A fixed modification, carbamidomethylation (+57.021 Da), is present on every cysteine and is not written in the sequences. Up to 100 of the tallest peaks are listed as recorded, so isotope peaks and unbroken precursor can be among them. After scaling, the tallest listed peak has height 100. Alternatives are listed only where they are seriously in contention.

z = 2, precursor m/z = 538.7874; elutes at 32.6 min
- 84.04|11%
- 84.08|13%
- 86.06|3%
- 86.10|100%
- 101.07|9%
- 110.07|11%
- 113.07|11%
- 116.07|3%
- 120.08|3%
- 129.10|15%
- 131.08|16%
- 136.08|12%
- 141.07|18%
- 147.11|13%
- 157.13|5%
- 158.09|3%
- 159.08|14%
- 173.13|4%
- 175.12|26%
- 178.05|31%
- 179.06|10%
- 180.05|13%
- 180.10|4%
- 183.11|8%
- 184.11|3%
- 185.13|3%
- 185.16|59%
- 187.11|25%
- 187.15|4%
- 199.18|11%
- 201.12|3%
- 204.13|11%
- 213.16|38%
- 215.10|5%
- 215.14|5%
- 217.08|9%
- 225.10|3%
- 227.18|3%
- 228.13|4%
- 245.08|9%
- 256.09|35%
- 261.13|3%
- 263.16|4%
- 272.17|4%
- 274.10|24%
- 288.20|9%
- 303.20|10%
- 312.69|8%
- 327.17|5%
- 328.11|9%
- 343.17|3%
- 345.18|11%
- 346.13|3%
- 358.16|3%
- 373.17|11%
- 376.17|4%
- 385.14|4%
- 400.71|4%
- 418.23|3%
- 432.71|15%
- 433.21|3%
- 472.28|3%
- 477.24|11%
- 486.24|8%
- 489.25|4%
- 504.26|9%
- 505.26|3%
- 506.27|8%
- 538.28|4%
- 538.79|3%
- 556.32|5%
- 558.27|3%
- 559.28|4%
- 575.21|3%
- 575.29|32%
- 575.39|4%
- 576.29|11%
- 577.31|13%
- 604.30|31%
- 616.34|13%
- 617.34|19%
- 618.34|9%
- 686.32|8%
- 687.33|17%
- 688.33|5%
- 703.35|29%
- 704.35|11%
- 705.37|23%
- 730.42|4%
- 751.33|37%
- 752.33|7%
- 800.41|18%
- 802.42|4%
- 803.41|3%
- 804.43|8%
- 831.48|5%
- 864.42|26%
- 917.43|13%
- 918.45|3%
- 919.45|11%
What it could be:
- VLIM[Oxidation]GEDVGK 99%
Chemical formula: C46H81N11O16S | Monoisotopic mass: 1075.5583 Da | Intensity explained: 40% | Cleavages seen: 8 of 9 | Protein: Pyruvate dehydrogenase E1 component subunit beta (RAM_47270, A0A9R0UE81) | Protein's organism: Amycolatopsis mediterranei | Measured neutral mass: 1075.560 Da | Stretches of unproven order: G5-E6
Labelled peaks: 147.11: y1, 204.13: y2, 303.20: y3, 418.23: y4, 604.30: y6, 751.33: y7, 376.17: y7^2+, 864.42: y8, 432.71: y8^2+, 489.25: y9^2+, 213.16: b2, 129.10: y1-18, 187.11: y2-17, 687.33: y7-64, 800.41: y8-64, 400.71: y8-64^2+, 185.16: a2, 84.04: imm(E-18), 84.08: imm(K-17), 86.10: imm(L/I), 433.21: y8^2+ isotope, 752.33: y7 isotope

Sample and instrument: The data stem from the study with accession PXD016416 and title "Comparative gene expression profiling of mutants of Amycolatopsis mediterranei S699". The biological material was derived from Amycolatopsis mediterranei S699. Sample details: material: cells. Digestion was done with trypsin. Spectra from Q Exactive.